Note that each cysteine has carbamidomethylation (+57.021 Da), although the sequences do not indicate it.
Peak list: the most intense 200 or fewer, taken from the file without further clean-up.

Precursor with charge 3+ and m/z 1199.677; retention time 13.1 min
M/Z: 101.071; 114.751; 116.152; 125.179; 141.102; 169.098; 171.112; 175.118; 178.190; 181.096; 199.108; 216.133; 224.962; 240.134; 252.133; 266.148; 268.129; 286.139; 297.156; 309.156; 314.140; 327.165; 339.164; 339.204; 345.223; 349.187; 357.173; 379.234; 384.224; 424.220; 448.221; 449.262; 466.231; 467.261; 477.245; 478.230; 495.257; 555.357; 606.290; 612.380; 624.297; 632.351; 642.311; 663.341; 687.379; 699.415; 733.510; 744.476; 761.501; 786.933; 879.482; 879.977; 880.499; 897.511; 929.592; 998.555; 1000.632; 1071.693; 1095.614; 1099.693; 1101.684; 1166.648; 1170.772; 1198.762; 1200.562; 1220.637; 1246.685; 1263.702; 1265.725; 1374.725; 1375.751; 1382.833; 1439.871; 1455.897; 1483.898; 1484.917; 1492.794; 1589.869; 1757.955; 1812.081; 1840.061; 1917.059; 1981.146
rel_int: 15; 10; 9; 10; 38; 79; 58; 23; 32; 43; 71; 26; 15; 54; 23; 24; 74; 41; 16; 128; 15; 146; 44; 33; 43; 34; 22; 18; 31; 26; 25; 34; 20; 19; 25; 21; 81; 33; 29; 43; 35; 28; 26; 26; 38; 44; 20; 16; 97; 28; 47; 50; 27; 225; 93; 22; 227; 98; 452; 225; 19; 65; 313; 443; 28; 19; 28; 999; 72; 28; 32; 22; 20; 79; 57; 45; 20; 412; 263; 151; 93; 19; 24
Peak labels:
175.118,y1
345.223,y3
555.357,y5
612.380,y6
699.415,y7
897.511,y9
449.262,y9 2+
998.555,y10
1095.614,y11
1166.648,y12
1263.702,y13
632.351,y13 2+
1492.794,y15
1589.869,y16
1757.955,y18
879.482,y18 2+
761.501,b7
929.592,b9
1000.632,b10
1099.693,b11
1382.833,b14
1483.898,b15
1840.061,b19
880.499,y9-NH3
1246.685,y13-NH3
1374.725,y14-NH3
687.379,y14-H2O 2+
786.933,y16-NH3 2+
744.476,b7-NH3
733.510,a7
1071.693,a11
1455.897,a15
141.102,int PA-CO
169.098,int PA
171.112,int AV
181.096,int TP-H2O
199.108,int TP
240.134,int PAA
266.148,int PAP
268.129,int PST-H2O
286.139,int PST
297.156,int QPA
309.156,int PTQ-H2O
327.165,int PTQ
339.204,int PAAV
357.173,int PTSA
379.234,int PAPL
424.220,int PTQP
495.257,int PAPTQ
101.071,Imm-Q
879.977,y18 2+ 13C
Possible identities:
#1 ILRPAPLPAAVVPSTPTSAPAPTQPAPTPTSGPIGLR, 99%
Modifications: none
Chemical formula: C163H270N44O47
Theoretical neutral mass: 3596.0090 Da
Backbone bonds with an ion: 19 of 36
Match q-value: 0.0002
Precursor neutral mass: 3596.009 Da
Stretches of unproven order: I1-L7, P8-A9, V12-S14, P16-A19, P20-A21, T23-Q24, P29-T30, P33-I34, G35-L36

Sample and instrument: Peptides were produced with trypsin as the protease. Spectra from Orbitrap Fusion Lumos.